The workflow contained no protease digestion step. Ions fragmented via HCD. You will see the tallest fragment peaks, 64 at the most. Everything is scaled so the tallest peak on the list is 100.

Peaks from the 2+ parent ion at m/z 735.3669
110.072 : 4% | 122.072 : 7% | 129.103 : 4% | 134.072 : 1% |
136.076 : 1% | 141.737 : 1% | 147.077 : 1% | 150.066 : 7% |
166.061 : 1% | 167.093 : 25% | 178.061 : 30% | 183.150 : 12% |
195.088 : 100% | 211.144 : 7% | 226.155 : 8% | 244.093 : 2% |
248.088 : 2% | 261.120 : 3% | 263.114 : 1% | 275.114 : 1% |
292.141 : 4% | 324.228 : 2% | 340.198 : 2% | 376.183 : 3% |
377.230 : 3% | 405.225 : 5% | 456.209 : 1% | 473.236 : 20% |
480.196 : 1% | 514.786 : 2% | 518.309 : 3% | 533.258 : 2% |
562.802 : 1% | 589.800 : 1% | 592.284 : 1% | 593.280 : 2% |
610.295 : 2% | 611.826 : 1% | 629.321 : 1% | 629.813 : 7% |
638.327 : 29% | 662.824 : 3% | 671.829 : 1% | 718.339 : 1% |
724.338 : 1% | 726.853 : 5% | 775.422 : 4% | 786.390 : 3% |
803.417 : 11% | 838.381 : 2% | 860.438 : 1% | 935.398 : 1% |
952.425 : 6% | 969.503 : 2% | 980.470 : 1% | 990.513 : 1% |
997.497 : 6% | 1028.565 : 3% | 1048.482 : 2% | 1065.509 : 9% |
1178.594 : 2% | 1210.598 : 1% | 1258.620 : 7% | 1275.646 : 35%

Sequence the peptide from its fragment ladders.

The 2+ precursor ion, m/z 735.3669, has neutral mass 1468.719 Da.

y series, reading in from the C-terminus, initial value water plus a proton (19.018):
y2 248.088: +229.070 = a gap that could be D + N
y3 376.183: +128.095 = K
y4 473.236: +97.053 = P
y5 610.295: +137.059 = H
y6 724.338: +114.043 = N
y7 838.381: +114.043 = N
y8 952.425: +114.044 = N
y9 1065.509: +113.084 = L/I
y10 1178.594: +113.085 = L/I
y11 1275.646: +97.052 = P
MH+ exceeds the last y ion by 194.08, corresponding to a gap that could be G + H

b ions: N-terminus first, starting mass one proton (1.007):
b2 195.088: +194.081 = a gap that could be G + H
b3 292.141: +97.053 = P
b4 405.225: +113.084 = L/I
b5 518.309: +113.084 = L/I
b 860.438: +342.129 = an open gap
b 997.497: +137.059 = H

Sequence with mass gaps: [194.081 Da]PLLNNNHPK[229.070 Da]. Any L could be I.

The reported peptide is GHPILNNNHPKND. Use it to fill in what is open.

Gap 194.081 -> GH (194.080)
Gap 229.070 -> ND (229.070)
The whole peptide comes to 1468.717 Da, against 1468.719 measured.

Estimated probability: 0.99
Ions assigned: imm(H) at 110.072 | a2+ at 167.093 | int(PI-CO) at 183.150 | b2+ at 195.088 | int(PI) at 211.144 | int(PK) at 226.155 | y2+ at 248.088 | b3+ at 292.141 | int(PIL) at 324.228 | int(PKN) at 340.198 | y3+ at 376.183 | a4+ at 377.230 | b4+ at 405.225 | y4-NH3+ at 456.209 | y4+ at 473.236 | int(NNNH) at 480.196 | b5+ at 518.309 | y9++ at 533.258 | y10++ at 589.800 | y5-H2O+ at 592.284 | y5+ at 610.295 | b11++ at 611.826 | y11-H2O++ at 629.321 | y11-NH3++ at 629.813 | y11++ at 638.327 | y6+ at 724.338 | precursor-NH3++ at 726.853 | y7+ at 838.381 | b8+ at 860.438 | y8-NH3+ at 935.398 | y8+ at 952.425 | a9+ at 969.503 | b9-NH3+ at 980.470 | b9+ at 997.497 | y9-NH3+ at 1048.482 | y9+ at 1065.509 | y10+ at 1178.594 | y11-NH3+ at 1258.620 | y11+ at 1275.646